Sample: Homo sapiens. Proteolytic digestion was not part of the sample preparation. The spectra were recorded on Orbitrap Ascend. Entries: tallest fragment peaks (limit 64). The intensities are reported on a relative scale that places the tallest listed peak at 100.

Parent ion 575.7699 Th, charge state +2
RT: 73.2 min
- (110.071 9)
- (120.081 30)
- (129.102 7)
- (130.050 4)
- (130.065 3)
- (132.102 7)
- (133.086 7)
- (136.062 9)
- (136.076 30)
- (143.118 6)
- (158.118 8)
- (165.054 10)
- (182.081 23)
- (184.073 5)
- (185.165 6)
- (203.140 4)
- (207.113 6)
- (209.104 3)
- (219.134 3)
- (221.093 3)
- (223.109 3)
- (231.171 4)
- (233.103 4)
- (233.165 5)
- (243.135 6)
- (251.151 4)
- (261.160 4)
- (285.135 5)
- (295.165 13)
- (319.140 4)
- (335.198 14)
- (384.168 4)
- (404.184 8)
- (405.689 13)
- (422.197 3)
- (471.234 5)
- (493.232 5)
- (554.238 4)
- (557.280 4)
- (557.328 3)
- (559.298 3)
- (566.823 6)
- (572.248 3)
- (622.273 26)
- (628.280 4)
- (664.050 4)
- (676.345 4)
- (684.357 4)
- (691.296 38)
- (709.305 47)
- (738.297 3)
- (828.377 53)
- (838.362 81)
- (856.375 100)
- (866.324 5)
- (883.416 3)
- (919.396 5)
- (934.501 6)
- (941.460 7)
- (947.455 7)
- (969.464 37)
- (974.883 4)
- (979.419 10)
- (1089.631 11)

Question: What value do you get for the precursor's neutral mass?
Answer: The m/z less the proton mass (1.00728), all multiplied by 2, is 1149.525 Da.

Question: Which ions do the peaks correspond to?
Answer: 856.38 b7; 838.36 b7-18; 828.38 a7; 709.31 b6; 691.30 b6-18; 969.46 b8; 136.08 Y immonium; 120.08 F immonium; 622.27 b5; 182.08 y1; 295.17 y2; 110.07 H immonium; 404.18 b3-18; 941.46 a8; 493.23 b4; 233.17 int. FL-28; 285.14 b2; 261.16 int. FL; 209.10 int. HA; 422.20 b3

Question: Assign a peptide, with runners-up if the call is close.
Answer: HFHAESFLY (99%)

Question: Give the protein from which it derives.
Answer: Hephaestin (HEPH, Q9BQS7), residues 1003 to 1011.